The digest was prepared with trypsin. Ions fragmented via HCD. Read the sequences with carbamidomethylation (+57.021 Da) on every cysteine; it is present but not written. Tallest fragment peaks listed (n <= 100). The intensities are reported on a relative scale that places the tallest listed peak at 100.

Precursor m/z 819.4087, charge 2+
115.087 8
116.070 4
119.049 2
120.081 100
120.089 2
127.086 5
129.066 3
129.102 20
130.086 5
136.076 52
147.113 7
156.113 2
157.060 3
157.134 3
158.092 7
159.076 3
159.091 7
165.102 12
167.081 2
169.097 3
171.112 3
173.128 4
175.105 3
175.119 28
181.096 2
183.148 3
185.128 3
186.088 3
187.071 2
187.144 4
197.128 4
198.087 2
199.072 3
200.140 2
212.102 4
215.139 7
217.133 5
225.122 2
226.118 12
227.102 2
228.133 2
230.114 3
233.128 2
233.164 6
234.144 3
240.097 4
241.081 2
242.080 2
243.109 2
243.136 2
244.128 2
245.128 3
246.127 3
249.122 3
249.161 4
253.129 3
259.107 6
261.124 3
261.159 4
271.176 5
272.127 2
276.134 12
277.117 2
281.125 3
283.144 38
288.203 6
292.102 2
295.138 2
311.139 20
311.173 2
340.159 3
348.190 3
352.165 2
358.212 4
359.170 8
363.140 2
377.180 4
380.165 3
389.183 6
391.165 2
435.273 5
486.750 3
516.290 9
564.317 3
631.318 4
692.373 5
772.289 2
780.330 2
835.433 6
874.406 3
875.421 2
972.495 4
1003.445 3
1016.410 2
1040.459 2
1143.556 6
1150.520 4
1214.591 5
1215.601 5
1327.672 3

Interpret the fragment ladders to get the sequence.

The precursor has m/z 819.4087 and charge 2+, which gives a neutral mass of 1636.803 Da.

The y series goes from the C-terminus, and its starting value is water plus a proton (19.018):
y1 175.119: +156.101 = R
y2 288.203: +113.084 = L/I
y3 435.273: +147.070 = F
y4 564.317: +129.044 = E
y5 692.373: +128.056 = Q
y6 835.433: +143.060 = E(+14.02)
y7 972.495: +137.062 = H
y9 1143.556: +171.061 = a gap that fits G + N (order open)
y10 1214.591: +71.035 = A
y11 1327.672: +113.081 = L/I
Remainder from the last y ion to MH+: 310.14 = a gap that fits F + Y (order open)

Result: [310.14 Da]LA[171.061 Da]HE[Methyl]QEFLR, incomplete where a mass is shown. Mass does not tell L from I, so L stands for either.

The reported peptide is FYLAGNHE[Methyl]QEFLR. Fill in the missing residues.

Gap 310.14 -> FY (310.132)
Gap 171.061 -> GN (171.064)
Calculated mass 1636.800 Da; observed 1636.803 Da.

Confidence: strong, 90%
Peak annotations: 120.08 immonium F | 129.07 internal AG | 136.08 immonium Y | 157.13 internal LA-CO | 158.09 y1-NH3+ | 175.12 y1+ | 185.13 internal LA | 233.16 internal FL-CO | 243.11 internal AGN | 249.12 internal EF-CO | 253.13 internal HE[Methyl]-CO | 259.11 internal EF-H2O | 261.16 internal FL | 271.18 y2-NH3+ | 277.12 internal EF | 281.13 internal HE[Methyl] | 283.14 a2+ | 288.20 y2+ | 311.14 b2+ | 348.19 internal YLA | 380.17 internal AGNH | 435.27 y3+ | 486.75 y7++ | 564.32 y4+ | 692.37 y5+ | 835.43 y6+ | 972.50 y7+ | 1143.56 y9+ | 1214.59 y10+ | 1215.60 y10+ isotope | 1327.67 y11+